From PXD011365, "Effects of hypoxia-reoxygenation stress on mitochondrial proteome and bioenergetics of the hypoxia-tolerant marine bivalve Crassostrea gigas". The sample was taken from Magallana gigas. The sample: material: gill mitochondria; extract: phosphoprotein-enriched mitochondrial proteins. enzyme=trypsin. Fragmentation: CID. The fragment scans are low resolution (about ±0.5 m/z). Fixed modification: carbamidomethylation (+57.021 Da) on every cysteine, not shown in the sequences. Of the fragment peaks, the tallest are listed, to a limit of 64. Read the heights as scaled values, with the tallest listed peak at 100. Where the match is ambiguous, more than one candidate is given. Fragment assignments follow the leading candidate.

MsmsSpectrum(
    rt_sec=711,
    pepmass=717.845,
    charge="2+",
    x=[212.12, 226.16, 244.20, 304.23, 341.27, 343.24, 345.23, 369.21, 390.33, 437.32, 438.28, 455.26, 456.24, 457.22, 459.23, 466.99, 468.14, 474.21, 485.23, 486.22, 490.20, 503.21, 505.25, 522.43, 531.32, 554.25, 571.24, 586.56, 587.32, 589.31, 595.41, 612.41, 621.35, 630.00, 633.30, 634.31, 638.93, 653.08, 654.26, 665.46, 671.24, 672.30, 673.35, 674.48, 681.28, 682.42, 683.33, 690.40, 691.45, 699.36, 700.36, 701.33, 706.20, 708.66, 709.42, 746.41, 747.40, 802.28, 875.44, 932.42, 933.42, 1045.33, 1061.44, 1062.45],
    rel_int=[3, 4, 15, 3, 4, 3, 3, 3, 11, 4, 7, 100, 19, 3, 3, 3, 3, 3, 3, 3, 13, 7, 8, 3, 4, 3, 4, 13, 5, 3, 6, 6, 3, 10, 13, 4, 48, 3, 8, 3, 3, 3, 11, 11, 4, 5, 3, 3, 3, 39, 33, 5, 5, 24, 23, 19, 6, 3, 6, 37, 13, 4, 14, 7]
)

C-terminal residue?
Arginine, symbol R.

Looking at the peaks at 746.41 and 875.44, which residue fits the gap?
The two peaks differ by 129.03; this matches glutamate (E), residue mass 129.04.

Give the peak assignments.
390.33,y3 +SKR
505.25,y4 +D
633.30,y5 +Q
746.41,y6 +L
875.44,y7 +E
438.28,y7^2
932.42,y8 +G
1061.44,y9 +E
531.32,y9^2
595.41,y10^2 +Q
638.93,y11^2 +S
503.21,b5
802.28,b8 +GEL
1045.33,b10 +QD
630.00,y11-H2O^2
485.23,b5-H2O
671.24,b7-H2O
708.66,precursor-H2O^2
634.31,y5+i
747.40,y6+i
933.42,y8+i
1062.45,y9+i

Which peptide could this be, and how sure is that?
SASQEGELQDSKR (99%)

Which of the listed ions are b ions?
b5, b8 and b10.

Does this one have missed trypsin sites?
1 found, after K12.

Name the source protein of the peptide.
Vacuolar protein sorting-associated protein 35 (A0A8W8JX11), residues 689 to 701 (shared; other genes: 3).

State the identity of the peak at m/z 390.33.
The ion at m/z 390.33 is y3, corresponding to the last 3 residues (SKR), charge 1+.